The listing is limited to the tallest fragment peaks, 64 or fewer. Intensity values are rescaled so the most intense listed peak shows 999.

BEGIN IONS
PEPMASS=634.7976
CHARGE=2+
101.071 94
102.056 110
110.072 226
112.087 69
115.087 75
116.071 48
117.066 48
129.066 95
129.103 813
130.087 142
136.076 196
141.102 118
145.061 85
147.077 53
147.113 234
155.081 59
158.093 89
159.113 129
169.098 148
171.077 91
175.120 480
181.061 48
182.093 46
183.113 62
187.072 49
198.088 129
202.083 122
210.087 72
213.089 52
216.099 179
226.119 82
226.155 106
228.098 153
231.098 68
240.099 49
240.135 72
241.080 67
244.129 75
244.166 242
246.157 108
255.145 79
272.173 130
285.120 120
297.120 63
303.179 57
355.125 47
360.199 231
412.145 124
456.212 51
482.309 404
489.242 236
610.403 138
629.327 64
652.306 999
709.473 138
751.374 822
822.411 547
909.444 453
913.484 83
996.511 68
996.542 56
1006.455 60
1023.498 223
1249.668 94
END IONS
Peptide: GSTNSAVYENAR (0.99)
Calculated monoisotopic mass: 1267.5793 Da | Error: +1.1 ppm | Intensity explained: 49% | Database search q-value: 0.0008 | From protein: Integrator complex subunit 8 (INTS8, Q75QN2) | Taxon: Homo sapiens | Observed mass: 1267.581 Da | Residues whose order the peaks leave open: G1-S2, T3-N4
Labelled peaks:
102.06  imm. E
112.09  imm. R-NH3
117.07  a2+
136.08  imm. Y
145.06  b2+
158.09  y1-NH3+
175.12  y1+
198.09  internal-TN-H2O
202.08  internal-NS
216.10  internal-TN
228.10  b3-H2O+
246.16  y2+
360.20  y3+
489.24  y4+
652.31  y5+
751.37  y6+
822.41  y7+
909.44  y8+
1006.46  y9-NH3+

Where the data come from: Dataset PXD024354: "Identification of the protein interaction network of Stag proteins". The sample is from Homo sapiens. Sample conditions: strain: HCT116 RAD21-mAID-mClover OsTIR1; material: chromatin-bound protein immunoprecipitate. The protease used was trypsin. Recorded on Q Exactive. Fragment peaks have been charge-reduced to 1+ wherever their charge could be determined.